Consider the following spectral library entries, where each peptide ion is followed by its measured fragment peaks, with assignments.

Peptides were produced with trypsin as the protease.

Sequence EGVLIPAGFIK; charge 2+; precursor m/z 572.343
84.044	720 [E-18 immonium]
84.081	659 [K-17 immonium]
86.096	10000 [L/I immonium]
102.055	511 [a1]
115.087	122
120.081	1020 [F immonium]
129.102	934 [y1-18]
130.086	303 [y1-17]
136.076	573
147.113	822 [y1]
157.097	126 [int(GV)]
159.076	252 [a2]
169.061	880 [b2-18]
169.097	487 [int(PA)]
173.129	381
183.149	123
185.165	239 [int(VL-28)]
187.071	2466 [b2]
197.129	149
199.180	756
205.098	117 [int(GF)]
213.160	398 [int(VL)]
215.139	591
217.133	146
226.118	914 [int(PAG)]
240.134	988
243.134	151
245.127	112
249.160	259
258.146	478 [a3]
260.198	482 [y2]
268.129	674 [b3-18]
270.181	391 [int(GVL)]
272.171	118
276.135	100 [int(AGF)]
286.140	2749 [b3]
326.172	356
344.181	101
345.192	1624
353.219	1516
354.205	411
371.228	449 [a4]
373.187	2480 [int(PAGF)]
381.213	1202 [b4-18]
385.253	118
399.225	715 [b4]
429.247	356
456.291	478
458.274	684
464.286	792 [y4]
486.272	1332 [int(PAGFI)]
535.322	328 [y5]
555.363	538
599.352	229
614.365	315
632.376	8062 [y6]
668.449	553
745.460	1569 [y7]
858.544	1007 [y8]
900.531	314
Match confidence: secure